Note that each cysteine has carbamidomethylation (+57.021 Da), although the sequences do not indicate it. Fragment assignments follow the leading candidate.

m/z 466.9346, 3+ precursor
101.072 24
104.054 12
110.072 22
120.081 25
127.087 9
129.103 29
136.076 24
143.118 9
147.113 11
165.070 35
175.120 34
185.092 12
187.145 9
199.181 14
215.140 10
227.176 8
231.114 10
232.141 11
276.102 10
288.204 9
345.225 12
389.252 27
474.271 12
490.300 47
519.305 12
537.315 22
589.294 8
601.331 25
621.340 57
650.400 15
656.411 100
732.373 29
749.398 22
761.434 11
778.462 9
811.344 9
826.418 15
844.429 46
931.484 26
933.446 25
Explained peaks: 175.120 [y1 +R], 288.204 [y2 +L], 389.252 [y3 +T], 490.300 [y4 +T], 621.340 [y5 +M], 749.398 [y6 +Q], 537.315 [b5], 650.400 [b6 +L], 778.462 [b7 +Q], 732.373 [y6-NH3], 519.305 [b5-H2O], 761.434 [b7-NH3], 101.072 [imm Q], 104.054 [imm M], 110.072 [imm H]
Proposed peptide: KGHLTLQMTTLR (prob. 99%)
Formula: C60H107N19O17S; Theoretical neutral mass: 1397.7813 Da; Precursor error: +0.5 ppm; Intensity explained: 41%; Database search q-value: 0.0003; From protein: Phenylalanine--tRNA ligase alpha subunit (pheS, A0AA42QZR0); Observed mass: 1397.782 Da; Residues whose order the peaks leave open: K1-T5

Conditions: The sample material stems from Enterobacter cloacae. The sample: strain: ATCC 23355; material: cell lysate; extract: streptavidin enrichment of click-labelled proteins. Proteins were digested with trypsin. Analysis was carried out on Q Exactive Plus. The peak lists were processed by MaxQuant, which moves fragments of known charge to their 1+ m/z.